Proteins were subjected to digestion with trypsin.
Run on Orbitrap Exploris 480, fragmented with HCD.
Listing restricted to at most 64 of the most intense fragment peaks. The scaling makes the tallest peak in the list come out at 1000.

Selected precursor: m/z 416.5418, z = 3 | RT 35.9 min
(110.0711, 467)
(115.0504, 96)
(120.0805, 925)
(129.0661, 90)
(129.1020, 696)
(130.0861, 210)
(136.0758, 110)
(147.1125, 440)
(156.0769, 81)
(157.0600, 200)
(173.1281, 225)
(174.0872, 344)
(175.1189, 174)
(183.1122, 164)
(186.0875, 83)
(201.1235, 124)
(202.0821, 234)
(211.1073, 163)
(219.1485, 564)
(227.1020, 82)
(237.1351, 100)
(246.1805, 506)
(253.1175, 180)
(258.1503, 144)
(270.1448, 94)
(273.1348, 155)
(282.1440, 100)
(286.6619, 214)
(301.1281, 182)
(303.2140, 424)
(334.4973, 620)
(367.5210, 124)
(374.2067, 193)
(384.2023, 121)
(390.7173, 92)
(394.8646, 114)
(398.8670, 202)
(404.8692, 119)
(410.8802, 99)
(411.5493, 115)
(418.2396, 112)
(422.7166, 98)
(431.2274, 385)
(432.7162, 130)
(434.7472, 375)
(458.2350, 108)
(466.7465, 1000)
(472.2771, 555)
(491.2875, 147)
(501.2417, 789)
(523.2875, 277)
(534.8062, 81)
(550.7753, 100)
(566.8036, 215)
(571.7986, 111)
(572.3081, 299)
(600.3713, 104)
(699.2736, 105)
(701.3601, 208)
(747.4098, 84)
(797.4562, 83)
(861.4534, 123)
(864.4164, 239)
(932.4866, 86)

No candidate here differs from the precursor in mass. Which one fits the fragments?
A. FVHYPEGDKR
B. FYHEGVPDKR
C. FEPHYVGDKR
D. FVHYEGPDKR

Candidate D. How many b and y ions does each candidate match? 9 for A, 5 for B, 4 for C and 12 for D.

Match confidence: 0.99
Peak assignments: imm(H) 110.0711; imm(F) 120.0805; imm(Y) 136.0758; y1 175.1189; a2 219.1485; y4 2+ 258.1503; y5 2+ 286.6619; y2 303.2140; y8 3+ 334.4973; y9 3+ 367.5210; b3 384.2023; y3 418.2396; y7 2+ 432.7162; y8 2+ 501.2417; y9 2+ 550.7753; y5 572.3081; y6 701.3601; y7 864.4164
Probably mixed in: NSLANM[+15.9949]KPEVK [z=3] - y1 147.1125; b2 202.0821; y2 246.1805; y4 472.2771; y5 600.3713; y6 747.4098; y7 861.4534; y8 932.4866